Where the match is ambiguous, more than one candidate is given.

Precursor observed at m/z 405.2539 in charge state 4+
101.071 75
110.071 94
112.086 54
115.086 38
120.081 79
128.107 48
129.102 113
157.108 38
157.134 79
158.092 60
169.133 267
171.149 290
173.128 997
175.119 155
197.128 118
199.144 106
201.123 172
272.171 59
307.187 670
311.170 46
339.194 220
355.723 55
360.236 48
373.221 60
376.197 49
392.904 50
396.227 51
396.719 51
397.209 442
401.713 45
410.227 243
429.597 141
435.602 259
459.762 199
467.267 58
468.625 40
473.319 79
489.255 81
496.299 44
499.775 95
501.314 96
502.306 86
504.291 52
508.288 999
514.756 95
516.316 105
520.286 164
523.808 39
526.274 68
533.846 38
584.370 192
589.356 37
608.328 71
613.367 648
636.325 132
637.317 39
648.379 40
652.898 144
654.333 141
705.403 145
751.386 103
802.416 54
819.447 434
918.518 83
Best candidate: ITVHTARPGLVIGRK
How sure: good
Competing matches: none
Mods: none | Monoisotopic mass: 1616.9838 Da | Mass error: +1.6 ppm | Intensity explained: 14% | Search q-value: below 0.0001 | Protein match: Small ribosomal subunit protein uS3 (rpsC, B2UMT3) | Species: Akkermansia muciniphila | Neutral mass: 1616.986 Da | Order taken from the database: A6-G9, G13-K15
What each peak is:
360.24	y3+
473.32	y4+
533.85	y10++
584.37	y11++
652.90	y12++
435.60	y12+++
468.63	y13+++
502.31	y14+++
467.27	b9++
523.81	b10++
129.10	y1-H2O+
197.13	b2-H2O+
110.07	Imm-H
112.09	Imm-R-NH3
Likely co-fragmented peptide: TVPVNGKFTPR/3 at m/z 405.90, with y1+ 175.12, b2+ 201.12, y2+ 272.17, y3+ 373.22, y4+ 520.29, y5+ 648.38, y6+ 705.40, y7+ 819.45, y8+ 918.52

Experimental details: The sample material stems from Akkermansia muciniphila ATCC BAA-835. Sample details: strain: MucT (ATCC BAA-835); material: cells; medium: basal medium; treatment: vehicle control; time: 21 h. Digestion enzyme: trypsin. Note that the data were acquired on Orbitrap Exploris 480 with HCD fragmentation.